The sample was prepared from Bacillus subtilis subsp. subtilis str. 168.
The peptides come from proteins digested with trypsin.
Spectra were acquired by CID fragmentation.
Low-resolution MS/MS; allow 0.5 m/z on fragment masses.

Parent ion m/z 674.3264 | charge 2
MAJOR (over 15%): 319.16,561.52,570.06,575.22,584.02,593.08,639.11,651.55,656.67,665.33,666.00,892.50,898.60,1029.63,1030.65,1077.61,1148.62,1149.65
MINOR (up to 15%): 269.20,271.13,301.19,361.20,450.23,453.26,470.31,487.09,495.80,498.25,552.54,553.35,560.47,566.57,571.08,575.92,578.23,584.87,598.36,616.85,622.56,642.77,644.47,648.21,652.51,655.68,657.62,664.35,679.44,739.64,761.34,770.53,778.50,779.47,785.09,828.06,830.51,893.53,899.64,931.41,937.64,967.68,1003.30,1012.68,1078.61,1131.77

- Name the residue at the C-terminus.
  Tyrosine, i.e. Y.

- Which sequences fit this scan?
  AKAGQNVTQMHY, probability 99%

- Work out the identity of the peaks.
  271.13 is b3; 301.19 is y2-H2O; 319.16 is y2; 450.23 is y3; 552.54 is b6-H2O; 553.35 is b6-NH3; 578.23 is y4; 584.02 is b11++; 639.11 is y11++; 651.55 is b7-H2O; 652.51 is b7-H2O 13C; 665.33 is parent-H2O++; 679.44 is y5; 761.34 is y6-NH3; 770.53 is b8; 778.50 is y6; 779.47 is y6 13C; 892.50 is y7; 893.53 is y7 13C; 898.60 is b9; 899.64 is b9 13C; 1012.68 is b10-NH3; 1029.63 is b10; 1030.65 is b10 13C; 1077.61 is y9; 1078.61 is y9 13C; 1148.62 is y10

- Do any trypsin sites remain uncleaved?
  Yes, 1: after K2.

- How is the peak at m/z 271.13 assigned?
  m/z 271.13: b3, the first 3 residues (AKA), charge 1+.

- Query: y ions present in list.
  y2, y3, y4, y5, y6, y7, y9, y10 and y11.